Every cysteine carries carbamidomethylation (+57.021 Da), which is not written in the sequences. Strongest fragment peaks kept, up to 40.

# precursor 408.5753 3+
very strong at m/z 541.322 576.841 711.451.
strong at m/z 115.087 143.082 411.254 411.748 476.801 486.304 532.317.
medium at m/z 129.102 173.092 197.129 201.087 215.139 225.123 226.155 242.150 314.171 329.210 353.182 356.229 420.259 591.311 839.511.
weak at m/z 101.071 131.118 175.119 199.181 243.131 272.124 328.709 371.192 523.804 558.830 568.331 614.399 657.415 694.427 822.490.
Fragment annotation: 175.119: y1 +R; 486.304: y4 +PLT; 614.399: y5 +K; 711.451: y6 +P; 356.229: y6²⁺; 839.511: y7 +Q; 420.259: y7²⁺; 476.801: y8²⁺ +I; 541.322: y9²⁺ +E; 576.841: y10²⁺ +A; 143.082: b2 +AA; 272.124: b3 +E; 694.427: y6-NH3; 822.490: y7-NH3; 411.254: y7-H2O²⁺; 411.748: y7-NH3²⁺; 532.317: y9-H2O²⁺; 568.331: y10-NH3²⁺; 115.087: a2; 173.092: int. AE-CO; 197.129: int. LT-H2O; 201.087: int. AE; 215.139: int. LT; 226.155: int. PK; 242.150: int. IQ; 314.171: int. AEI; 353.182: int. EIQ-H2O; 371.192: int. EIQ; 101.071: Imm-Q
ID: AAEIQPKPLTR (confidence 99%)
Elemental formula: C54H94N16O16
Monoisotopic mass: 1222.7034 Da
Error: +0.6 ppm
Matched intensity: 92%

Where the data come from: Fragmentation by HCD. These are synthetic peptides, not a digest.